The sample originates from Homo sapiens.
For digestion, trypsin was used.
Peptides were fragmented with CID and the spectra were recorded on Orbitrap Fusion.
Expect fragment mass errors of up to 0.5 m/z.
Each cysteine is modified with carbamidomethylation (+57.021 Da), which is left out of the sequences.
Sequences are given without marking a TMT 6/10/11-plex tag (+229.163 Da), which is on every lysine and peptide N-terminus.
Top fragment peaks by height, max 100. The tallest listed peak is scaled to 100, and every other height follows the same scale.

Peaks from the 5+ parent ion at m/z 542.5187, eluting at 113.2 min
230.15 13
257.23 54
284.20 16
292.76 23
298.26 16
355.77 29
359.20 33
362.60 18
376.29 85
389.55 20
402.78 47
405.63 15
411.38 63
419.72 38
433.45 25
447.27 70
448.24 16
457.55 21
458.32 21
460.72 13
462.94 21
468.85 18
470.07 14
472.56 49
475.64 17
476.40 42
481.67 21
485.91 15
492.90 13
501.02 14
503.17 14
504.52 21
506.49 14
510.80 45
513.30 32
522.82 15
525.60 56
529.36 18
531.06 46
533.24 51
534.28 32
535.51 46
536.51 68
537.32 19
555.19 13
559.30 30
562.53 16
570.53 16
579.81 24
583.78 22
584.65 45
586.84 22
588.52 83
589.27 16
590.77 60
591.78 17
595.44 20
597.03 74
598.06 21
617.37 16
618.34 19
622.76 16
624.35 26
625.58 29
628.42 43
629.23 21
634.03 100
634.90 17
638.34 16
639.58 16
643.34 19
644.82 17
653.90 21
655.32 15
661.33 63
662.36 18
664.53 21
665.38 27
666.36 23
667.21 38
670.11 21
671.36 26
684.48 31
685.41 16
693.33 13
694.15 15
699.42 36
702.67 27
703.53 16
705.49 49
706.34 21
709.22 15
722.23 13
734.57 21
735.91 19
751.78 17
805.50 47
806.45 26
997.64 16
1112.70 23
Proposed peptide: EVHDQLLQLHSIQLQLHAK [99%]
Theoretical neutral mass: 2707.5539 Da
Mass error: +1.2 ppm
Share of listed intensity explained: 25%
Cleavages seen: 12 of 18
Residues the ladder does not order: L7-Q8, I12-H17
Peaks accounted for: 298.26 is b3(2+) | 355.77 is b4(2+) | 359.20 is b1 | 376.29 is y1 | 419.72 is b5(2+) | 447.27 is y2 | 448.24 is y2 M+1 | 458.32 is b2 | 476.40 is b6(2+) | 510.80 is b11(3+) | 595.44 is b3 | 597.03 is b8(2+) | 634.03 is y9(2+) | 667.21 is y15(3+) | 702.67 is y10(2+) | 705.49 is y16(3+) | 722.23 is b10(2+)